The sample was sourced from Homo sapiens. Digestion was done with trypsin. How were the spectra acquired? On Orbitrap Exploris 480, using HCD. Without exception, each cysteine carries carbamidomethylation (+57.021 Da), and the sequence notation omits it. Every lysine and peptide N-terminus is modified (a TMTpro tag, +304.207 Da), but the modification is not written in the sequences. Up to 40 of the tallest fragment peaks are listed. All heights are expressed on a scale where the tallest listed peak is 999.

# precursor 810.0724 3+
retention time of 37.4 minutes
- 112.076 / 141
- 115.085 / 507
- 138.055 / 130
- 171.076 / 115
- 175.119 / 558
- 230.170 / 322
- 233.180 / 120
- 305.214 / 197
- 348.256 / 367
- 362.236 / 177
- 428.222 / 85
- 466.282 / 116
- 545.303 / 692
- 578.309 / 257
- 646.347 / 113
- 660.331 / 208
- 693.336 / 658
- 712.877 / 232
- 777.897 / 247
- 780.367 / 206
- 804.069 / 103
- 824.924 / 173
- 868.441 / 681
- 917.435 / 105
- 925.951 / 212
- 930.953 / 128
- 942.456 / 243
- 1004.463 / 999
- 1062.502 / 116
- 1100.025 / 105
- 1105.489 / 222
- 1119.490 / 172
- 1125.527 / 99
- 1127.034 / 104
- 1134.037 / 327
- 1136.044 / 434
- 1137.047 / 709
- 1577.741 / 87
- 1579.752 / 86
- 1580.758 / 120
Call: GTDDSPKDSQEDLQER
Reliability: high
Calculated mass: 2427.2011 Da
Share of listed intensity explained: 55%
Bond coverage: 10 of 15
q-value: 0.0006
Neutral mass: 2427.195 Da
Annotation:
y1	175.12
whole tag	305.21
b1	362.24
y4	545.30
b3	578.31
y5	660.33
b4	693.34
b8++	712.88
b5	780.37
parent-H2O+++	804.07
y11++	824.92
y12++	868.44
y7	917.44
y13++	925.95
b12++	942.46
y8	1004.46
y9	1119.49